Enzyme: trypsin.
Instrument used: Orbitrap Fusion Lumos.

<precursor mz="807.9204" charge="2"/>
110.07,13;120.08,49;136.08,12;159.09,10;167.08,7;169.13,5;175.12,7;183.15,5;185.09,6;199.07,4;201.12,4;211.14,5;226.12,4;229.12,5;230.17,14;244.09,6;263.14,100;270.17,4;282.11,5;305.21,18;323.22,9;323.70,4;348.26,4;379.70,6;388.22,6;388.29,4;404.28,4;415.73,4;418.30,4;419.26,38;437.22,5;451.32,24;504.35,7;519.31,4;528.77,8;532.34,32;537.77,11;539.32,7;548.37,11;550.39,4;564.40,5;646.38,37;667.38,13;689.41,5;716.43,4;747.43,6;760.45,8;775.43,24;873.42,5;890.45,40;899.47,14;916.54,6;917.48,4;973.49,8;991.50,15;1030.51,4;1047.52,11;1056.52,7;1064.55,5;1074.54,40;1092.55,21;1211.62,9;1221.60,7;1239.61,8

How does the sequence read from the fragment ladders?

The neutral mass calculated from the precursor m/z 807.9204 and charge 2+ is 1613.826 Da.

For the b series, read from the N-terminus and start from a proton (1.007):
b1 419.26: +418.25 = N with the terminal +304.21
b2 532.34: +113.08 = L/I
b3 646.38: +114.04 = N
b4 775.43: +129.05 = E
b5 890.45: +115.02 = D
b6 991.50: +101.05 = T
b7 1092.55: +101.05 = T
b8 1239.61: +147.06 = F
From: last b ion; to: whole peptide (MH+ - H2O); difference: 357.21 = an open gap

Partial sequence: [TMTpro]-NLNEDTTF<357.21>. L = Leu or Ile.

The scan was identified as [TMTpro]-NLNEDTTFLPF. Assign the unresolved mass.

357.21: LPF, 357.205 by calculation
The peptide's calculated mass is 1613.826 Da.

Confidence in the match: 99%
Fragment annotation:
m/z 263.14: y2
m/z 120.08: immonium F
m/z 1074.54: b7-H2O
m/z 890.45: b5
m/z 419.26: b1
m/z 646.38: b3
m/z 532.34: b2
m/z 775.43: b4
m/z 1092.55: b7
m/z 305.21: intact tag
m/z 991.50: b6
m/z 1211.62: a8
m/z 973.49: b6-H2O
m/z 1239.61: b8
m/z 1221.60: b8-H2O
m/z 504.35: a2
m/z 244.09: int(NE)
m/z 747.43: a4
m/z 183.15: int(LP-CO)
m/z 873.42: b5-NH3
m/z 1064.55: a7
m/z 211.14: int(LP)